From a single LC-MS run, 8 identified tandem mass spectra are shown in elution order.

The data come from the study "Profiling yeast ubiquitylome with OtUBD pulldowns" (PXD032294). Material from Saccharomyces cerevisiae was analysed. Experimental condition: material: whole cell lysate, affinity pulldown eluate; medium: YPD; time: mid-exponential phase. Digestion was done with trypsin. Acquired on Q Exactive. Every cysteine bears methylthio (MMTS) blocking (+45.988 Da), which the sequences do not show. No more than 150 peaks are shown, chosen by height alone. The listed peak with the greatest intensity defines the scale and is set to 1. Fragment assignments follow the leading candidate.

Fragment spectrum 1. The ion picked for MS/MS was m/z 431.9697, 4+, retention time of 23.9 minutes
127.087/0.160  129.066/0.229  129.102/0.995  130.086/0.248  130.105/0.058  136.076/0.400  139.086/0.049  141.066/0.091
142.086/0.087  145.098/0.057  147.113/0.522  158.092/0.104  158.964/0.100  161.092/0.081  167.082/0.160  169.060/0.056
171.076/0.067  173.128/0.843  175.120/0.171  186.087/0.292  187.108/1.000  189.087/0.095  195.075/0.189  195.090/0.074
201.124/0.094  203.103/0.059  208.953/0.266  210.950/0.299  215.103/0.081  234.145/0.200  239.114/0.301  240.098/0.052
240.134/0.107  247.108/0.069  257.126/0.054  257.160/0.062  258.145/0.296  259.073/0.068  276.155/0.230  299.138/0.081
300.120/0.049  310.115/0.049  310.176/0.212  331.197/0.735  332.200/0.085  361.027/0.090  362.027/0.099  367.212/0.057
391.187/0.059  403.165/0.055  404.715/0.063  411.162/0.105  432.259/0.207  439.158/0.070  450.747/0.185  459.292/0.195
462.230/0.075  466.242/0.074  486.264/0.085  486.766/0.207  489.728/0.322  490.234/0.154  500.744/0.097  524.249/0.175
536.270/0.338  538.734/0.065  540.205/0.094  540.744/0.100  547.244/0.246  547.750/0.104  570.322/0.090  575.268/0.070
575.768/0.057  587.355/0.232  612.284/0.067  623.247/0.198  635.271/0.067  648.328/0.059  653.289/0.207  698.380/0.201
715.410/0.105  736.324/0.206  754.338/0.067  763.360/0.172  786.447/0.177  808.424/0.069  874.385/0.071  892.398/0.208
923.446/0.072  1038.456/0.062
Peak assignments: 147.113 y1; 234.145 y2; 331.197 y3; 459.292 y4; 587.355 y5; 715.410 y6; 786.447 y7; 450.747 y8^2; 486.264 y9^2; 524.249 b5; 653.289 b6; 754.338 b7; 129.102 y1-18; 130.086 y1-17; 570.322 y5-17; 698.380 y6-17; 736.324 b7-18; 257.126 internal ANA; 310.115 internal HGD; 411.162 internal THGD; 439.158 internal HGDE; 130.105 y1-18 isotope; 332.200 y3 isotope
Proposed sequence: ITHGDETANAQQKPSK 0.99
Cleavages seen: 11 of 15
Taxon: Saccharomyces cerevisiae
Order not shown by the fragments: I1-D5

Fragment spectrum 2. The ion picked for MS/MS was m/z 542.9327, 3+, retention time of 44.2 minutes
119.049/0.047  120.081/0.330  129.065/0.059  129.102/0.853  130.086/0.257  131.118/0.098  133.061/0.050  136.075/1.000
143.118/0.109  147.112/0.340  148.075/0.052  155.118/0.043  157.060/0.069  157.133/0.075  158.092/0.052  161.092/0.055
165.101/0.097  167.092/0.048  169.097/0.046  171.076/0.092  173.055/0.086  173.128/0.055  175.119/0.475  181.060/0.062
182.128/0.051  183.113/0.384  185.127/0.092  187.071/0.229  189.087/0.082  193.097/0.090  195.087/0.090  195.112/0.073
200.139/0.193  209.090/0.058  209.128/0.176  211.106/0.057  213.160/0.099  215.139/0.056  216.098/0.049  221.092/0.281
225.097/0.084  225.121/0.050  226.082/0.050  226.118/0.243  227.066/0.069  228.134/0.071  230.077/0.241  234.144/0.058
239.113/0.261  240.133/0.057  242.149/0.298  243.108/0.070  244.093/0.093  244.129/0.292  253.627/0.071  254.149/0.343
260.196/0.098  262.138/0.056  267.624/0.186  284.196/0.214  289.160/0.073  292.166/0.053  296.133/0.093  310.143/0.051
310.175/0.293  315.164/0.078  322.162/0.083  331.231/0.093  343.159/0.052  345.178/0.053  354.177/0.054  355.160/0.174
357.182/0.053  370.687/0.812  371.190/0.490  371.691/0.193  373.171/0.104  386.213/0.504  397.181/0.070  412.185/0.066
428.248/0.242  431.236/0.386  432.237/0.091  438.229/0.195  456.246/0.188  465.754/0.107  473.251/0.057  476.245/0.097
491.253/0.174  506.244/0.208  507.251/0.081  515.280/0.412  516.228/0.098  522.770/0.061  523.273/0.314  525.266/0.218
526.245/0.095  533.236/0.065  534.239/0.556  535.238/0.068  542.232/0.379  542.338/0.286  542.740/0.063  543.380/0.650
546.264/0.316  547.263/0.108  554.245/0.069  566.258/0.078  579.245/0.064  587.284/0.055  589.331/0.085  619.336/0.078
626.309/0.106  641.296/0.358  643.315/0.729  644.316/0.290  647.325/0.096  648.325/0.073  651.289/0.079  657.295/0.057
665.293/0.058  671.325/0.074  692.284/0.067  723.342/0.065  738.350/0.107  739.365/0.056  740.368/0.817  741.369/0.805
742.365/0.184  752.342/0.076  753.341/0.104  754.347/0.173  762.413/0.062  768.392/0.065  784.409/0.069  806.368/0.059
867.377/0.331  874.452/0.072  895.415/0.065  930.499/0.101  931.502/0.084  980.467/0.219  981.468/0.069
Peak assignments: 147.112 y1; 310.175 y2; 554.245 y4; 753.341 y6; 867.377 y7; 980.467 y8; 239.113 b2; 397.181 b4; 534.239 b5; 267.624 b5^2; 647.325 b6; 874.452 b8; 473.251 b9^2; 129.102 y1-18; 130.086 y1-17; 292.166 y2-18; 516.228 b5-18; 315.164 b6-18^2; 506.244 a5; 296.133 internal HAS; 136.075 imm(Y); 507.251 a5 isotope; 535.238 b5 isotope; 648.325 b6 isotope; 981.468 y8 isotope
Proposed sequence: THASHIINAQEDYK 0.99
Cleavages seen: 10 of 13
Taxon: Saccharomyces cerevisiae
Order not shown by the fragments: T1-H2, A3-S4, E11-D12

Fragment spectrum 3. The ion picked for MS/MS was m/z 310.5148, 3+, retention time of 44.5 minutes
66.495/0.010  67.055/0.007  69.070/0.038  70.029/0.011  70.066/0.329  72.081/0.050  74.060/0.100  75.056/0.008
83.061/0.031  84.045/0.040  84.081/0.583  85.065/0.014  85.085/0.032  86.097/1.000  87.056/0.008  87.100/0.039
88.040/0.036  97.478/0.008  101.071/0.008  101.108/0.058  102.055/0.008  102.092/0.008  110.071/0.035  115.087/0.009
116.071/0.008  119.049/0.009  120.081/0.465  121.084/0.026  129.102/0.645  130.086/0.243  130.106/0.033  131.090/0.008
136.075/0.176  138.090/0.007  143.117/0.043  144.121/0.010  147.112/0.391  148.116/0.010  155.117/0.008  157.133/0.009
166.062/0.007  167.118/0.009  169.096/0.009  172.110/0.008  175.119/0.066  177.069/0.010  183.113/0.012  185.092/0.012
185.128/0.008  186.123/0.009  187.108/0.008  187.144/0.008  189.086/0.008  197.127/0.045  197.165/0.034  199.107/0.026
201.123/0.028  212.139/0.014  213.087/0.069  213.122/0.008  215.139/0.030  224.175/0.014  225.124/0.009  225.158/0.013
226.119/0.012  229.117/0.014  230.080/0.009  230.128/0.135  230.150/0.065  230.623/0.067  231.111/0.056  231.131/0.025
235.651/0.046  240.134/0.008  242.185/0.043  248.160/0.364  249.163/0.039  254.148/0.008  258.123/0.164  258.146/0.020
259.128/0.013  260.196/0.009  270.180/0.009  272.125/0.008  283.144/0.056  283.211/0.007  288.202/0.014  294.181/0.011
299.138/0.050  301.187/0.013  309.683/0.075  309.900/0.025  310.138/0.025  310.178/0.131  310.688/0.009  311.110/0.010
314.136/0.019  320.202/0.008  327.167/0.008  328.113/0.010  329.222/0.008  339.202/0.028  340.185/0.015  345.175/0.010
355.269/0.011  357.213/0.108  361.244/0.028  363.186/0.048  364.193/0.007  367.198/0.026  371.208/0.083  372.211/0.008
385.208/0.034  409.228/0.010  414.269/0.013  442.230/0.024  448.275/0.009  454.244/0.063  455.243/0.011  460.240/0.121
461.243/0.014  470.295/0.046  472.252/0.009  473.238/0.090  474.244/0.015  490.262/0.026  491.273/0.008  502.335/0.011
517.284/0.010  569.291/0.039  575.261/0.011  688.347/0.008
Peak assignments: 147.112 y1; 74.060 y1^2; 248.160 y2; 363.186 y3; 460.240 y4; 230.623 y4^2; 575.261 y5; 688.347 y6; 242.185 b2; 355.269 b3; 470.295 b4; 235.651 b4^2; 129.102 y1-18; 130.086 y1-17; 230.150 y2-18; 116.071 y2-17^2; 345.175 y3-18; 442.230 y4-18; 224.175 b2-18; 225.158 b2-17; 185.092 internal DP-28; 201.123 internal ID-28; 213.087 internal DP; 229.117 internal ID; 314.136 internal PDT; 328.113 internal DPD; 357.213 internal KID; 70.066 imm(P); 84.081 imm(K-17); 86.097 imm(L/I); 88.040 imm(D); 101.108 imm(K); 85.085 imm(K-17) isotope; 87.100 imm(L/I) isotope; 130.106 y1-18 isotope; 131.090 y1-17 isotope; 148.116 y1 isotope; 249.163 y2 isotope; 364.193 y3 isotope; 461.243 y4 isotope
Proposed sequence: LKIDPDTK 0.99
Cleavages seen: 6 of 7
Taxon: Saccharomyces cerevisiae
Order not shown by the fragments: L1-K2

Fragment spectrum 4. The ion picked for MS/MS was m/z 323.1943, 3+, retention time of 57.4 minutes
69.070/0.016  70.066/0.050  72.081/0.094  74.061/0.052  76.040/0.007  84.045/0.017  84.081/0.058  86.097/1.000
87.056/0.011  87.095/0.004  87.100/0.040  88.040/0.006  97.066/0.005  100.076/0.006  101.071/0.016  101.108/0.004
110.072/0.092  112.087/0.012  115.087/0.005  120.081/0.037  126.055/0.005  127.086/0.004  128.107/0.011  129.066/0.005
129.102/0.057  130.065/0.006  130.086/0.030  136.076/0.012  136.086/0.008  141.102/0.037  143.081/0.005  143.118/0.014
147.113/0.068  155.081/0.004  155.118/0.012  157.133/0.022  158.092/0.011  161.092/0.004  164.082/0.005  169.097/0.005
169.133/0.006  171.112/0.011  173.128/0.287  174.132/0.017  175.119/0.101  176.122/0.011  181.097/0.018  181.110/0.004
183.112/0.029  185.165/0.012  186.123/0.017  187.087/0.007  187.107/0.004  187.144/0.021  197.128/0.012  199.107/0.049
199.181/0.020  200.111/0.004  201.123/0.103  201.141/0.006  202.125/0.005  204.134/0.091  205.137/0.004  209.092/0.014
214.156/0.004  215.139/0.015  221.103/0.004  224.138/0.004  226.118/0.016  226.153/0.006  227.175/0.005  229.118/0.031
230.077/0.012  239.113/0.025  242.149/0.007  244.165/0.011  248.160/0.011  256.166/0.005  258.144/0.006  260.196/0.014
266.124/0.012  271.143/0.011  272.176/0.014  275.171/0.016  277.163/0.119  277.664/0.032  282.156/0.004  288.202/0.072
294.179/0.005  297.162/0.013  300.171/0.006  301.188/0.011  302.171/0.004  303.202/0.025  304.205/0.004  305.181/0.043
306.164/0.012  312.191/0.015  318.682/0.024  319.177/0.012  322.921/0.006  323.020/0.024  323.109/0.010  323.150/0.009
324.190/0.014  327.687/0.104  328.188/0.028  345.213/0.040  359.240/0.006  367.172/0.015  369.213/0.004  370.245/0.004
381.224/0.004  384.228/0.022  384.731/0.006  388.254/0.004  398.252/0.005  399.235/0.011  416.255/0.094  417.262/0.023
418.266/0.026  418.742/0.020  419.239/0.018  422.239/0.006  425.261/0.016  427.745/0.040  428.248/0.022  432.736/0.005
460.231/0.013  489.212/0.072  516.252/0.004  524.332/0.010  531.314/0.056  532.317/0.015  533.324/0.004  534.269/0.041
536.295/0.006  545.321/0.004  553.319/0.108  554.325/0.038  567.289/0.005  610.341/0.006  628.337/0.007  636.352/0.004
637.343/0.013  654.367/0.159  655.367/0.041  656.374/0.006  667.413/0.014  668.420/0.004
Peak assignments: 175.119 y1; 288.202 y2; 553.319 y4; 277.163 y4^2; 654.367 y5; 327.687 y5^2; 384.228 y6^2; 427.745 y7^2; 201.123 b2; 158.092 y1-17; 398.252 y3-18; 399.235 y3-17; 536.295 y4-17; 636.352 y5-18; 637.343 y5-17; 318.682 y5-18^2; 319.177 y5-17^2; 418.742 y7-18^2; 183.112 b2-18; 173.128 a2; 187.144 internal LT-28; 197.128 internal LT-18; 214.156 internal QL-28; 215.139 internal LT; 221.103 internal TH-18; 239.113 internal TH; 242.149 internal QL; 266.124 internal HQ; 302.171 internal SLT; 367.172 internal THQ; 74.061 imm(T); 84.045 imm(Q-17); 86.097 imm(L/I); 101.071 imm(Q); 110.072 imm(H); 112.087 imm(R-17); 87.100 imm(L/I) isotope; 174.132 a2 isotope; 176.122 y1 isotope; 202.125 b2 isotope; 277.664 y4^2 isotope; 328.188 y5^2 isotope; 384.731 y6^2 isotope; 419.239 y7-18^2 isotope; 428.248 y7^2 isotope; 554.325 y4 isotope; 655.367 y5 isotope; 656.374 y5 2nd isotope
Proposed sequence: LSLTHQLR 0.99
Cleavages seen: 6 of 7
Taxon: Saccharomyces cerevisiae
Order not shown by the fragments: H5-Q6

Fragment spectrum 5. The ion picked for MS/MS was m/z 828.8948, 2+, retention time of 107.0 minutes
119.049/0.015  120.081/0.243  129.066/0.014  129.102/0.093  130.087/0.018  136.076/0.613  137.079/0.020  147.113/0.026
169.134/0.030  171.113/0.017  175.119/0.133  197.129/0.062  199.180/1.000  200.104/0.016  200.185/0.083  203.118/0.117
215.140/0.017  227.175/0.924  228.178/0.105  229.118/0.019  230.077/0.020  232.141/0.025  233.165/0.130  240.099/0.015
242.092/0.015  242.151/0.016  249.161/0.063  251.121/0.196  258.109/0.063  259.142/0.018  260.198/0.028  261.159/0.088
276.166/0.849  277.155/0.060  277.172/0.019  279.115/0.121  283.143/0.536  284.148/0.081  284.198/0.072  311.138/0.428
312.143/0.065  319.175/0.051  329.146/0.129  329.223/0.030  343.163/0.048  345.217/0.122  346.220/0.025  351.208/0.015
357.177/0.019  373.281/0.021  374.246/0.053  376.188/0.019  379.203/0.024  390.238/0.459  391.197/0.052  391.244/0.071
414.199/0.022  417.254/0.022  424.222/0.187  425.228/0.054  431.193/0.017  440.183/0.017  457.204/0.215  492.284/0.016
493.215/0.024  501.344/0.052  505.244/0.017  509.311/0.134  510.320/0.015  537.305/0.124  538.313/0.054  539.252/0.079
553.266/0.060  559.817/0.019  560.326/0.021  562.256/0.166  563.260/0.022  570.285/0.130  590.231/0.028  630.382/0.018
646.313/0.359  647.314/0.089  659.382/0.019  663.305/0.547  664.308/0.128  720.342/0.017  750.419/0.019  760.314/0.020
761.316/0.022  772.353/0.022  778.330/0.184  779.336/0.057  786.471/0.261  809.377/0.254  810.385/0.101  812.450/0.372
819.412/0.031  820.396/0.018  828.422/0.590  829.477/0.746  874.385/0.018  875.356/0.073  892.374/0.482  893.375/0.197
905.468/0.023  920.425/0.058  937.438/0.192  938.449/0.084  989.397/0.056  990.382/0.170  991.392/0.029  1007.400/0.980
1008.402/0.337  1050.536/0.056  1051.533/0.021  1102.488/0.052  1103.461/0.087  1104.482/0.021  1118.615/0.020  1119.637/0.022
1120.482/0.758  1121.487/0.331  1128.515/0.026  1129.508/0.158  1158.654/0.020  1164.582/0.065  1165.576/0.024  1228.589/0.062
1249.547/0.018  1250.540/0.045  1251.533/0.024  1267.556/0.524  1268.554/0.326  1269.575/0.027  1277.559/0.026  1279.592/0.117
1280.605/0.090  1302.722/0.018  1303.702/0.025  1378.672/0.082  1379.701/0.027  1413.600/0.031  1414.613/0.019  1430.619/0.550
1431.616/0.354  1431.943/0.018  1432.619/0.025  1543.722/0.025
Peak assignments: 175.119 y1; 276.166 y2; 391.197 y3; 562.256 y5; 663.305 y6; 778.330 y7; 892.374 y8; 1007.400 y9; 1120.482 y10; 1267.556 y11; 1430.619 y12; 772.353 y13^2; 227.175 b2; 390.238 b3; 537.305 b4; 259.142 y2-17; 760.314 y7-18; 989.397 y9-18; 990.382 y9-17; 1103.461 y10-17; 1249.547 y11-18; 1413.600 y12-17; 199.180 a2; 509.311 a4; 229.118 internal ID; 230.077 internal DN; 233.165 internal FI-28; 249.161 internal IY-28; 261.159 internal FI; 277.155 internal IY; 283.143 internal YF-28; 311.138 internal YF; 343.163 internal IDN; 376.188 internal FID; 424.222 internal IYF; 539.252 internal YFID; 120.081 imm(F); 136.076 imm(Y); 137.079 imm(Y) isotope; 200.185 a2 isotope; 228.178 b2 isotope; 277.172 y2 isotope; 284.148 internal YF-28 isotope; 312.143 internal YF isotope; 391.244 b3 isotope; 425.228 internal IYF isotope; 538.313 b4 isotope; 563.260 y5 isotope; 664.308 y6 isotope; 779.336 y7 isotope; 893.375 y8 isotope; 991.392 y9-17 isotope; 1008.402 y9 isotope; 1121.487 y10 isotope; 1268.554 y11 isotope; 1414.613 y12-17 isotope; 1431.616 y12 isotope; 1432.619 y12 2nd isotope
Proposed sequence: IIYFIDNDTGNDTR 0.99
Cleavages seen: 12 of 13
Taxon: Saccharomyces cerevisiae
Order not shown by the fragments: G10-N11

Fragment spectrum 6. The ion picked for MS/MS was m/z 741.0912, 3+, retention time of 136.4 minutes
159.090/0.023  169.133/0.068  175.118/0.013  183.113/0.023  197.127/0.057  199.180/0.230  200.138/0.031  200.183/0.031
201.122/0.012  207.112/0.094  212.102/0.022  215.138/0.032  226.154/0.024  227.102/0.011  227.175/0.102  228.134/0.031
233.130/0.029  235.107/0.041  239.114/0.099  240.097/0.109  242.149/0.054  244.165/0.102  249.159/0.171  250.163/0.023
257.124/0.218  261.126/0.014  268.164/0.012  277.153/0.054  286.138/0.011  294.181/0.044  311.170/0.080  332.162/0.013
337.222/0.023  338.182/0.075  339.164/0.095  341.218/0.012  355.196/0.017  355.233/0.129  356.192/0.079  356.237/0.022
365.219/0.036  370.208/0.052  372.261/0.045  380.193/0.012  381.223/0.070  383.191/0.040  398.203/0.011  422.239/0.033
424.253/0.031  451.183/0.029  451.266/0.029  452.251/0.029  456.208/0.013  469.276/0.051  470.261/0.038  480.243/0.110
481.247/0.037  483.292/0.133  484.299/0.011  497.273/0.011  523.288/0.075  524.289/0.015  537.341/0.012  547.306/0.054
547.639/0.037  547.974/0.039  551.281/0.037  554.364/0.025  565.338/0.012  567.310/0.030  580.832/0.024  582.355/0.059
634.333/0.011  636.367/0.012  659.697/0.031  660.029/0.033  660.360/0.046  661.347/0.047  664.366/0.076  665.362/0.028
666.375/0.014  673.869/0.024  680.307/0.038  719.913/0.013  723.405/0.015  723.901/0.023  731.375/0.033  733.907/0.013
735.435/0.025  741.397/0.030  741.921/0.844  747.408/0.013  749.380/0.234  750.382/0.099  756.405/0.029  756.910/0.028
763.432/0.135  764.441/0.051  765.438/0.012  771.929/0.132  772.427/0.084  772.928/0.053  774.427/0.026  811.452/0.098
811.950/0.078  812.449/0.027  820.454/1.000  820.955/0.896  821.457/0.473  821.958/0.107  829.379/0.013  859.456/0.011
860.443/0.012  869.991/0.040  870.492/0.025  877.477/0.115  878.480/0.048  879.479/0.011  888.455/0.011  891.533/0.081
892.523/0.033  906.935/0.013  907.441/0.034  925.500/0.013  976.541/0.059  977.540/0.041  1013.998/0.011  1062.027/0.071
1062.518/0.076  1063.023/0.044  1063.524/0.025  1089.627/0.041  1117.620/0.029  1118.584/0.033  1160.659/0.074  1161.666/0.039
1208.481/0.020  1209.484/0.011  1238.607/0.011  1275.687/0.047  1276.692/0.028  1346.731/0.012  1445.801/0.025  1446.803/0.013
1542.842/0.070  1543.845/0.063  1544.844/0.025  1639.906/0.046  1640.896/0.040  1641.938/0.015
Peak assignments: 294.181 y2; 422.239 y3; 523.288 y4; 749.380 y6; 877.477 y7; 976.541 y8; 1089.627 y9; 1160.659 y10; 580.832 y10^2; 1275.687 y11; 1445.801 y13; 723.405 y13^2; 1542.842 y14; 771.929 y14^2; 1639.906 y15; 820.454 y15^2; 869.991 y16^2; 227.175 b2; 355.233 b3; 483.292 b4; 582.355 b5; 277.153 y2-17; 731.375 y6-18; 859.456 y7-18; 860.443 y7-17; 811.452 y15-18^2; 925.500 y17-17^2; 337.222 b3-18; 565.338 b5-17; 199.180 a2; 554.364 a5; 169.133 internal VP-28; 197.127 internal VP; 200.138 internal QV-28; 226.154 internal KP; 227.102 internal PE; 228.134 internal QV; 242.149 internal IQ; 257.124 internal QQ; 268.164 internal PGL; 286.138 internal GLD; 355.196 internal KPE; 356.192 internal QQV; 365.219 internal PPGL; 370.208 internal IQQ; 383.191 internal PGLD; 456.208 internal PETQ; 469.276 internal IQQV; 480.243 internal PPGLD; 551.281 internal PPGLDA; 567.310 internal PGLDAL; 200.183 a2 isotope; 356.237 b3 isotope; 481.247 internal PPGLD isotope; 484.299 b4 isotope; 524.289 y4 isotope; 723.901 y13^2 isotope; 750.382 y6 isotope; 772.427 y14^2 isotope; 772.928 y14^2 2nd isotope; 811.950 y15-18^2 isotope; 812.449 y15-18^2 2nd isotope; 820.955 y15^2 isotope; 821.457 y15^2 2nd isotope; 821.958 y15^2 3rd isotope; 870.492 y16^2 isotope; 878.480 y7 isotope; 879.479 y7 2nd isotope; 977.540 y8 isotope; 1161.666 y10 isotope; 1276.692 y11 isotope; 1446.803 y13 isotope; 1543.845 y14 isotope; 1544.844 y14 2nd isotope; 1640.896 y15 isotope
Proposed sequence: LIQQVPPGLDALVKPETQFK 0.99
Cleavages seen: 15 of 19
Taxon: Saccharomyces cerevisiae
Order not shown by the fragments: G8-L9, P15-E16, F19-K20

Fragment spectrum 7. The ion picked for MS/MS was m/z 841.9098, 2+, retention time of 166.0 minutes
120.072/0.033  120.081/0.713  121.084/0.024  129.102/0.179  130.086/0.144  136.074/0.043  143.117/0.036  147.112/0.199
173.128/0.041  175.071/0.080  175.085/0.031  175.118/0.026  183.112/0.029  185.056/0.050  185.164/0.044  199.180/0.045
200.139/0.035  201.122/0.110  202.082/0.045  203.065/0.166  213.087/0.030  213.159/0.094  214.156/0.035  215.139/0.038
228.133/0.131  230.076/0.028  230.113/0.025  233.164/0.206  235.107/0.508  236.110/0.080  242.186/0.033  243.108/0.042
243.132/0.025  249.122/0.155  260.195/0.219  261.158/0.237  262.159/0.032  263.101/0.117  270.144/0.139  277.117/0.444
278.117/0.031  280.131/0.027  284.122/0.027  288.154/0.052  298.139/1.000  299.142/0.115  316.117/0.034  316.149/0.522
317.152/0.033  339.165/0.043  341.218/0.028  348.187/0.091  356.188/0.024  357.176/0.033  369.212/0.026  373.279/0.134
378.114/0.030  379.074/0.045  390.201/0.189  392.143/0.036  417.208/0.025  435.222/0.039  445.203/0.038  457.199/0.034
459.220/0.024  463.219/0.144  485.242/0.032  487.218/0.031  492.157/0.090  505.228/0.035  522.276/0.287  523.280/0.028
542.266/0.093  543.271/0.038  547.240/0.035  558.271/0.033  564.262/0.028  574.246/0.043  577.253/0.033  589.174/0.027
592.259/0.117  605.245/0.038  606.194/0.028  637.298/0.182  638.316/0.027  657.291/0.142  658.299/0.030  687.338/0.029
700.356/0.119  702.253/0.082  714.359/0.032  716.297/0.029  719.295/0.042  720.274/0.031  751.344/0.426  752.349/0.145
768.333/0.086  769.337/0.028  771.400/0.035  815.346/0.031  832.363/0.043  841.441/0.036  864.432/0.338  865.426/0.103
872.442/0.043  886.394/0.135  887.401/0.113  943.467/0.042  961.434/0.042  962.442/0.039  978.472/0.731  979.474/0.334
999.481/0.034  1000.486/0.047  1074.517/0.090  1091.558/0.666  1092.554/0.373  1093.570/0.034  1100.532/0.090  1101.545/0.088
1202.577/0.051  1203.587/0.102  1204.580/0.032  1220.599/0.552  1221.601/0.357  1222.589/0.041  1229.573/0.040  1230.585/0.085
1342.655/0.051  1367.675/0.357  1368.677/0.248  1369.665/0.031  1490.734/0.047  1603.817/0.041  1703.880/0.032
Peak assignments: 147.112 y1; 260.195 y2; 373.279 y3; 522.276 y4; 637.298 y5; 751.344 y6; 864.432 y7; 978.472 y8; 1091.558 y9; 1220.599 y10; 1367.675 y11; 203.065 b2; 316.149 b3; 463.219 b4; 592.259 b5; 129.102 y1-18; 130.086 y1-17; 242.186 y2-18; 961.434 y8-17; 1074.517 y9-17; 1202.577 y10-18; 185.056 b2-18; 298.139 b3-18; 445.203 b4-18; 574.246 b5-18; 687.338 b6-18; 175.071 a2; 288.154 a3; 435.222 a4; 564.262 a5; 173.128 internal SL-28; 183.112 internal SL-18; 200.139 internal LN-28; 201.122 internal SL; 202.082 internal ND-28; 215.139 internal EL-28; 228.133 internal LN; 230.076 internal ND; 233.164 internal LF-28; 243.132 internal EL; 249.122 internal FE-28; 261.158 internal LF; 277.117 internal FE; 339.165 internal ELN-18; 341.218 internal LNL; 357.176 internal ELN; 378.114 internal DCL; 379.074 internal NDC; 390.201 internal LFE; 457.199 internal NLND; 492.157 internal LNDC; 120.081 imm(F); 121.084 imm(F) isotope; 262.159 internal LF isotope; 299.142 b3-18 isotope; 317.152 b3 isotope; 523.280 y4 isotope; 752.349 y6 isotope; 962.442 y8-17 isotope; 979.474 y8 isotope; 1092.554 y9 isotope; 1221.601 y10 isotope; 1368.677 y11 isotope
Proposed sequence: DSLFELNLNDCLLK 0.99
Cleavages seen: 12 of 13
Taxon: Saccharomyces cerevisiae
Order not shown by the fragments: D1-S2

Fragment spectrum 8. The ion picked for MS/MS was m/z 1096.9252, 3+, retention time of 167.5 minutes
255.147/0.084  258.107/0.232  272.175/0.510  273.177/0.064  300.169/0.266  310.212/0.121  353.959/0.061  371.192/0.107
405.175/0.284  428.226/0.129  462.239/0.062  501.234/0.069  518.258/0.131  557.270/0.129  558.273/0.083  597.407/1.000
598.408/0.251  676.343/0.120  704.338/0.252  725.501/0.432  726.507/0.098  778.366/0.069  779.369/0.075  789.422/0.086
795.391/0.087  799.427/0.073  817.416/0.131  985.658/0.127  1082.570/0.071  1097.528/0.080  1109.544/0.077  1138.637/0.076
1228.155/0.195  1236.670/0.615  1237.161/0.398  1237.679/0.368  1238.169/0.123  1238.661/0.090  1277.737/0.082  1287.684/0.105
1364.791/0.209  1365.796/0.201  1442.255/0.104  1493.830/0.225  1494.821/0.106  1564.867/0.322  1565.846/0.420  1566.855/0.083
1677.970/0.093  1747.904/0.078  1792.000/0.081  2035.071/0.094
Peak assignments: 597.407 y5; 725.501 y6; 985.658 y8; 1364.791 y11; 1493.830 y12; 1564.867 y13; 1677.970 y14; 1792.000 y15; 1236.670 y21^2; 300.169 b2; 428.226 b3; 557.270 b4; 704.338 b5; 817.416 b6; 1228.155 y21-17^2; 272.175 a2; 676.343 a5; 789.422 a6; 258.107 internal QE; 310.212 internal LPV; 371.192 internal IQE; 405.175 internal QEF; 518.258 internal IQEF; 273.177 a2 isotope; 558.273 b4 isotope; 598.408 y5 isotope; 726.507 y6 isotope; 1365.796 y11 isotope
Proposed sequence: WIQEFLPVLENQNLAESYEFIKPLVIR 0.99
Cleavages seen: 13 of 26
Taxon: Saccharomyces cerevisiae
Order not shown by the fragments: W1-I2, P7-Q12, S17-E19, F20-I21, P23-R27